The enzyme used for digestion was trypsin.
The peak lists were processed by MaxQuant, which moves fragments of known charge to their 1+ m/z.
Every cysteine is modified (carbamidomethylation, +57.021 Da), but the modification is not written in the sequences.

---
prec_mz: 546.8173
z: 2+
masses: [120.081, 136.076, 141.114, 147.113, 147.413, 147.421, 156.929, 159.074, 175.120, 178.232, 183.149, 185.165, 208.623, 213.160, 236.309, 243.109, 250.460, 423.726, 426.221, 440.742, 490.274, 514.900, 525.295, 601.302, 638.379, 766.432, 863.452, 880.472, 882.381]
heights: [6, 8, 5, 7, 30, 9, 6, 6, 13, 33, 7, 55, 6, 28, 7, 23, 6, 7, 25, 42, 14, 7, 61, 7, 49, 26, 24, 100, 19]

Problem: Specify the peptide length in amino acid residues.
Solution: A total of 9 residues.

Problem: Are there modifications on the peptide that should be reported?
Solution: The answer is no.

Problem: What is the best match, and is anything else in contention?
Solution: LVNQIVNHR 0.99

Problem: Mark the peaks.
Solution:
ion	m/z
y1	175.120
a2	185.165
b2	213.160
int(NQ)	243.109
y3	426.221
y7++	440.742
y8++	490.274
y4	525.295
y5	638.379
y6	766.432
y7-NH3	863.452
y7	880.472

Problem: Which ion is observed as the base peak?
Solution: At m/z 880.472: y7, corresponding to the last 7 residues (NQIVNHR), charge 1+.

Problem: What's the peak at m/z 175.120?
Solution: Ion: y1. m/z: 175.120. Corresponds to the last residue (R), charge 1+.

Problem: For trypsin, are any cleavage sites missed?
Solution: No site was missed.